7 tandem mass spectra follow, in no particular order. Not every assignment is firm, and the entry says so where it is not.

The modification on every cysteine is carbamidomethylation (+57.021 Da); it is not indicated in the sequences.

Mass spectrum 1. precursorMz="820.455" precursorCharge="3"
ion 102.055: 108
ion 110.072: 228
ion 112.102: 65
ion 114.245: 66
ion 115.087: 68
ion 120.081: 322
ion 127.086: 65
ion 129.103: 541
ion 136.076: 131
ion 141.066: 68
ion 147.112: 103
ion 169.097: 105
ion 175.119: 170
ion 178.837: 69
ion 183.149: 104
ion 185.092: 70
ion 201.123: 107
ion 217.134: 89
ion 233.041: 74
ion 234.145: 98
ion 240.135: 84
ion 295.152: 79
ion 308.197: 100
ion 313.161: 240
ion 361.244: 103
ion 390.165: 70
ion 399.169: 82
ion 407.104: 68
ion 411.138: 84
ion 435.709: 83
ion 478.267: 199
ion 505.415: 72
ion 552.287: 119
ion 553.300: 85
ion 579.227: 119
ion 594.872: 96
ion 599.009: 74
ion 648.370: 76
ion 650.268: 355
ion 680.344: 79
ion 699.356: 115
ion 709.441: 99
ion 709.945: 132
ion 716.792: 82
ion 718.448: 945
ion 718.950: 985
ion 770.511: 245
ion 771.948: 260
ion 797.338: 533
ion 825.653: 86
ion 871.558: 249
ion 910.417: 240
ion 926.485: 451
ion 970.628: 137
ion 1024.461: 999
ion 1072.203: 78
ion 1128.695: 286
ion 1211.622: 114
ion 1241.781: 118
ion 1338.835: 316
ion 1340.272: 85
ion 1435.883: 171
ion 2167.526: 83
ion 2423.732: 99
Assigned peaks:
147.112,y1 +K
361.244,y3 +LT
770.511,y7
871.558,y8 +T
970.628,y9 +V
1128.695,y11 +GT
1241.781,y12 +I
1338.835,y13 +P
1435.883,y14 +P
718.448,y14 2+
411.138,b3 +RSS[Phospho]
579.227,b5 +PA
650.268,b6 +A
797.338,b7 +F
399.169,b7 2+
910.417,b8 +I
1024.461,b9 +N
129.103,y1-H2O
709.441,y14-H2O 2+
313.161,b3-H3PO4
552.287,b6-H3PO4
699.356,b7-H3PO4
390.165,b7-H2O 2+
926.485,b9-H3PO4
169.097,internal-PA
201.123,internal-TV
240.135,internal-PAA
308.197,internal-PPI
120.081,imm(F)
553.300,b6-H3PO4 iso1
709.945,y14-H2O 2+ iso1
718.950,y14 2+ iso1
First choice: RSS[Phospho]PAAFINPPIGTVTPALKLTK
Probability: 0.75
Competing matches: RS[Phospho]SPAAFINPPIGTVTPALKLTK (0.20)
The site of the modification is ambiguous.

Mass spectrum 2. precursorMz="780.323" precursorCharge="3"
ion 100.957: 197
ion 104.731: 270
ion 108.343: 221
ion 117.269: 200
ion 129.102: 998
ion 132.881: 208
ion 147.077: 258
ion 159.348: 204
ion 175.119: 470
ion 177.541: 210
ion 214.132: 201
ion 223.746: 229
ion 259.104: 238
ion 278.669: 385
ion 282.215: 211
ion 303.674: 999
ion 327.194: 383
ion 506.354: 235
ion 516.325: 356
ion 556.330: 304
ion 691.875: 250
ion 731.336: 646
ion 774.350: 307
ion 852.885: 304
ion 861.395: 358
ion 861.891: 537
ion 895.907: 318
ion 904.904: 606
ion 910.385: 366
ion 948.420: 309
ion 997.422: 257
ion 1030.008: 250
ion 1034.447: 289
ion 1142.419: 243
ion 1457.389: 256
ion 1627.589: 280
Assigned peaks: none
First choice: no reliable match

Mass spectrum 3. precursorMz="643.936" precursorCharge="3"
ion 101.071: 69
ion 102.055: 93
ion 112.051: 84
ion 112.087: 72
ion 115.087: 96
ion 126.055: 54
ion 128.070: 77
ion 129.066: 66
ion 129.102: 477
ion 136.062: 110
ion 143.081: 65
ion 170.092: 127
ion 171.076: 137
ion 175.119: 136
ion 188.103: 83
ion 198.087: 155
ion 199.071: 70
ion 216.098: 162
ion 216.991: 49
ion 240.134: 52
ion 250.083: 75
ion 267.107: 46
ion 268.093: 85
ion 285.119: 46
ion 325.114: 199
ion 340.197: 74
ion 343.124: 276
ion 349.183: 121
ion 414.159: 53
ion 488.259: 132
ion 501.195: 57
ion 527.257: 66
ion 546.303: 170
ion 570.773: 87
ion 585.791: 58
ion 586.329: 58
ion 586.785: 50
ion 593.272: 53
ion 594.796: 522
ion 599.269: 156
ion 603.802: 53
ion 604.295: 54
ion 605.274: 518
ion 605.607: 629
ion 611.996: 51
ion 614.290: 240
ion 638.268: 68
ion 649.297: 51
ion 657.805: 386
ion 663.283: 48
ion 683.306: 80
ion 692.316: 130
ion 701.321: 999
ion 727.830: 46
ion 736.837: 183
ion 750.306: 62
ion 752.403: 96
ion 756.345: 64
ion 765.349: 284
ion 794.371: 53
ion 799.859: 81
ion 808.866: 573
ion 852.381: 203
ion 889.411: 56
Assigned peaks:
175.119,y1 +R
349.183,y3 +SS
663.283,y12 2+
750.306,y14 2+ +SS
216.098,b2 +QS
250.083,y4-NH3 2+
527.257,y10-H3PO4 2+
570.773,y11-H3PO4 2+
614.290,y12-H3PO4 2+
657.805,y13-H3PO4 2+
701.321,y14-H3PO4 2+
736.837,y15-H3PO4 2+
765.349,y16-H3PO4 2+
808.866,y17-H3PO4 2+
852.381,y18-H3PO4 2+
198.087,b2-H2O
199.071,b2-NH3
285.119,b3-H2O
343.124,b4-NH3
414.159,b5-NH3
501.195,b6-NH3
101.071,a1
188.103,a2
638.268,prec-NH3 3+
129.066,internal-GA
112.087,imm(R-NH3)
First choice: QSSGASSSSFSSSRAS[Phospho]SSR
Probability: 0.30
Competing matches: QSSGASSSSFS[Phospho]SSRASSSR (0.20); QSSGASSSSFSSS[Phospho]RASSSR (0.20); QSSGASSSSFSS[Phospho]SRASSSR (0.15)
The site of the modification is ambiguous.

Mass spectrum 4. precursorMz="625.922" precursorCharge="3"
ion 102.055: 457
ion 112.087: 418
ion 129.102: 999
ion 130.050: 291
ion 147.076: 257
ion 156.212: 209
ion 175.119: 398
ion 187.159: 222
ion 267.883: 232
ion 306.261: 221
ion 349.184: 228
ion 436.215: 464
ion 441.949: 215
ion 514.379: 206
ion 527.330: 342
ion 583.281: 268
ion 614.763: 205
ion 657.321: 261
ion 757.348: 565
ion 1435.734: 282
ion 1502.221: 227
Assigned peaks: none
First choice: no confident match

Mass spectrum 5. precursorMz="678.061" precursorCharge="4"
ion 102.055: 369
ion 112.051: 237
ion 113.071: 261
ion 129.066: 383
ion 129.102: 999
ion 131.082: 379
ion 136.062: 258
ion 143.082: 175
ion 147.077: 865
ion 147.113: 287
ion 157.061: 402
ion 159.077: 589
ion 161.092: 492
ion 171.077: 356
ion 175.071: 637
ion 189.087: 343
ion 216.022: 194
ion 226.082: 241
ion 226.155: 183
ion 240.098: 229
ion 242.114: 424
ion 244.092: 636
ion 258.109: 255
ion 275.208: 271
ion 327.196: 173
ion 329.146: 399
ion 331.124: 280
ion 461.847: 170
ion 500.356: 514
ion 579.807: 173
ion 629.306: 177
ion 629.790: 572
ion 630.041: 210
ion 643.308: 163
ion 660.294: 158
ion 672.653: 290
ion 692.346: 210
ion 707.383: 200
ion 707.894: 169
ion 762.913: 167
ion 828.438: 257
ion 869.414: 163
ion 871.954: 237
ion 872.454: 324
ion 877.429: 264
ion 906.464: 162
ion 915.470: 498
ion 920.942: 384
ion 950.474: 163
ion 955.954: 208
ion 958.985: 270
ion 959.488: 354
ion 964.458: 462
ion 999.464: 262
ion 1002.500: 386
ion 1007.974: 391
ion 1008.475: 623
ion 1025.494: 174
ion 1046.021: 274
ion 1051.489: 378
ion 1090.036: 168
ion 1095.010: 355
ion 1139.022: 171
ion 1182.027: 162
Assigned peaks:
147.113,y1 +K
275.208,y2 +K
500.356,y4 +PK
1025.494,y8
692.346,y11 2+ +TEK
877.429,y14 2+ +NQQ
920.942,y15 2+ +S
964.458,y16 2+ +S
643.308,y16 3+
1007.974,y17 2+ +S
1051.489,y18 2+ +S
1095.010,y19 2+ +S
1182.027,y21 2+ +SS
660.294,y24 4+ +STS
159.077,b2 +AS
129.102,y1-H2O
1008.475,y8-NH3
707.383,y12-H3PO4 2+
828.438,y14-H3PO4 2+
871.954,y15-H3PO4 2+
915.470,y16-H3PO4 2+
955.954,y16-NH3 2+
958.985,y17-H3PO4 2+
999.464,y17-NH3 2+
1002.500,y18-H3PO4 2+
1046.021,y19-H3PO4 2+
242.114,b3-H2O
329.146,b4-H2O
131.082,a2
147.077,internal-SS-CO
157.061,internal-SS-H2O
161.092,internal-ST-CO
171.077,internal-ST-H2O
175.071,internal-SS
189.087,internal-ST
226.155,internal-PK
102.055,imm(E)
707.894,y12-H3PO4 2+ iso1
872.454,y15-H3PO4 2+ iso1
959.488,y17-H3PO4 2+ iso1
First choice: ASTSSSSSSSSNQQTEKETNT[Phospho]PKKK
Probability: 0.65
Competing matches: ASTSSSSSSSSNQQTEKET[Phospho]NTPKKK (0.20); ASTSSSSSSSSNQQT[Phospho]EKETNTPKKK (0.10)
The site of the modification is ambiguous.

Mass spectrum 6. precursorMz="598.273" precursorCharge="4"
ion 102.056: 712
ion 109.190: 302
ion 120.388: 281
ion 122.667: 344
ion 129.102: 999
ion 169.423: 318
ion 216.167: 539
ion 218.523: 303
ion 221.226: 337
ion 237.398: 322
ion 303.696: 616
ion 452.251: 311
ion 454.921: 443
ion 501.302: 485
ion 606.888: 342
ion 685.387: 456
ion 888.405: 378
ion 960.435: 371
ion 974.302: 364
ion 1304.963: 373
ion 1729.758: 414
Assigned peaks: none
First choice: no confident match

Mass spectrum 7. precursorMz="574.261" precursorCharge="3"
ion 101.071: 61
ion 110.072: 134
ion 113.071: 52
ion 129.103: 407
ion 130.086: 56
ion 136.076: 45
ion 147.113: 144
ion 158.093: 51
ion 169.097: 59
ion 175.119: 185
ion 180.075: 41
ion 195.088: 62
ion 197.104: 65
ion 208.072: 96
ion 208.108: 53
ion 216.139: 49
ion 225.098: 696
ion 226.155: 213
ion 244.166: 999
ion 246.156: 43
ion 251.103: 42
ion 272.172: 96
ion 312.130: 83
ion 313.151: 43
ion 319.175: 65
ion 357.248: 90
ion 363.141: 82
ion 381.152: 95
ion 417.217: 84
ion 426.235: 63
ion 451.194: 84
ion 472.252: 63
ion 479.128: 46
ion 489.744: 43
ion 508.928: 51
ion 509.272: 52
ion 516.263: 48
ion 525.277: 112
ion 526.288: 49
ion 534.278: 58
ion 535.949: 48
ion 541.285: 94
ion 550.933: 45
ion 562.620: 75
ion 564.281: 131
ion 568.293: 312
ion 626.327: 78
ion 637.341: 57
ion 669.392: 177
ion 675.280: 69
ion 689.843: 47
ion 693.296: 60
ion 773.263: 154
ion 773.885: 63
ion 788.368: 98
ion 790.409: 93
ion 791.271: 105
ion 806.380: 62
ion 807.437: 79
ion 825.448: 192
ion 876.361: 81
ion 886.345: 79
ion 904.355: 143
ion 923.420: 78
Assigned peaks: none
First choice: no confident match

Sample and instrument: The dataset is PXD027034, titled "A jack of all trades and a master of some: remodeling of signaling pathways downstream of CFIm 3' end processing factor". Organism of origin: Homo sapiens. The instrument used was Q Exactive HF.